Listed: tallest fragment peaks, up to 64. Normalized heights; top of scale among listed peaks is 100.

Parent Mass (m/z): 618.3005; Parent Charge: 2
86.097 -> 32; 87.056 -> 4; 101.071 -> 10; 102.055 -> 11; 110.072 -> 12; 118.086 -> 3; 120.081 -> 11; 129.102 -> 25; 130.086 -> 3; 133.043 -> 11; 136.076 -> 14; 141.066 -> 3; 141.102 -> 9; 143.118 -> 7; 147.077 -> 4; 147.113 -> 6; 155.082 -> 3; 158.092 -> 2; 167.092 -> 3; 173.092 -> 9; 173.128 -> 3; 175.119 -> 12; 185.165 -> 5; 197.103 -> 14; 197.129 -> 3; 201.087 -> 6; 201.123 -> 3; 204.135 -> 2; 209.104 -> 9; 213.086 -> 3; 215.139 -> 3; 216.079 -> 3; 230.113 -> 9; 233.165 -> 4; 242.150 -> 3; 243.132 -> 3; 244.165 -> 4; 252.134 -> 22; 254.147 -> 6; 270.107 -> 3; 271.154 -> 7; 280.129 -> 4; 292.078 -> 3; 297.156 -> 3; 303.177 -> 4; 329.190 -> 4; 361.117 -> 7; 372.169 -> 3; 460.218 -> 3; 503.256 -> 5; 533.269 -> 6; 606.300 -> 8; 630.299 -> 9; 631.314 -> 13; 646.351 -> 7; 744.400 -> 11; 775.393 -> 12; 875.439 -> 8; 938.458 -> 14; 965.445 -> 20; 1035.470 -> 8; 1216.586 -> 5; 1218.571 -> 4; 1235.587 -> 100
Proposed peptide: [+57.0215]-GRPFDYNGPR (prob. 30%)
Measured neutral mass: 1234.586 Da
Marked peaks:
a1 87.056
imm. F 120.081
imm. Y 136.076
y1-NH3 158.092
y1 175.119
b2 271.154
y3 329.190
y5 606.300
b5 630.299
y8 965.445
precursor 1235.587

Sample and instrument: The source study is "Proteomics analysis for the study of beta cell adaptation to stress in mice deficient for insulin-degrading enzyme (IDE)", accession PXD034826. The sample was prepared from Mus musculus. The study asks how deficiency of insulin-degrading enzyme (IDE) affects protein homeostasis and the unfolded protein response in pancreatic beta cells. Islets from three IDE knockout and three wild-type non-obese diabetic (NOD) mice were compared by label-free proteomics, each sample injected three times. Recorded for this sample: strain: NOD; material: pancreatic islets. Proteins were proteolysed with trypsin. Acquired on timsTOF. The peak lists were processed by MaxQuant, which moves fragments of known charge to their 1+ m/z.